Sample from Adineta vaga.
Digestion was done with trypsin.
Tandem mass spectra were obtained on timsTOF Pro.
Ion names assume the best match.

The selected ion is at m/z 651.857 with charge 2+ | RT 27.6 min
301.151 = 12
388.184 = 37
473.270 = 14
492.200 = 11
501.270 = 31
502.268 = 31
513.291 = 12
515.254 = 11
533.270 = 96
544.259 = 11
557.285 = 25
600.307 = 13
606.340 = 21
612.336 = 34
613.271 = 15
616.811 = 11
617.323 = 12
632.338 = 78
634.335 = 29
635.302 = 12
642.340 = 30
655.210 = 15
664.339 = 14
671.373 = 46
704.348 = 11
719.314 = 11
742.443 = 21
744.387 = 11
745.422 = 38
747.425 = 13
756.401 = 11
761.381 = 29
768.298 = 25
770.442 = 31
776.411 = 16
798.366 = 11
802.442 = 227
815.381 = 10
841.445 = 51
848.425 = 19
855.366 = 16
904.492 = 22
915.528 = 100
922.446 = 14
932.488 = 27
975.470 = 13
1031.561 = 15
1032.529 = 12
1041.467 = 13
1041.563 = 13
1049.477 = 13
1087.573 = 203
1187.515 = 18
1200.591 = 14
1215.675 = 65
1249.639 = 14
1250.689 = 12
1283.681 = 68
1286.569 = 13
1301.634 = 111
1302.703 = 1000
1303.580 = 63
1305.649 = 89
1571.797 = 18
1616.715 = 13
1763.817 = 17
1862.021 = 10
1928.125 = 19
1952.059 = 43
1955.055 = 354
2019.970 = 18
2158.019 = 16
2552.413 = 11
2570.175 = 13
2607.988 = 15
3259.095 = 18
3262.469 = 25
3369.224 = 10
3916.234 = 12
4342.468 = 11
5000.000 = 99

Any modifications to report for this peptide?
No, nothing to report.

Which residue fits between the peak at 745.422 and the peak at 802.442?
The two peaks differ by 57.020; this matches glycine (G), residue mass 57.021.

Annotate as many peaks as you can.
  533.270 y5
  632.338 y6
  745.422 y7
  802.442 y8
  915.528 y9
  1087.573 y11
  1215.675 y12
  388.184 b4
  501.270 b5
  671.373 b7
  770.442 b8
  1041.563 b11
  515.254 y5-H2O
  473.270 a5
  742.443 a8
  1302.703 precursor
  301.151 int KGD

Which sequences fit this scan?
SKGDLGLVAEASR (secure, 99%)

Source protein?
DNA ligase (JYZ213_LOCUS20610, A0A818M6V1, Adineta steineri), residues 326 to 338 (not unique: other genes encoding it, 3).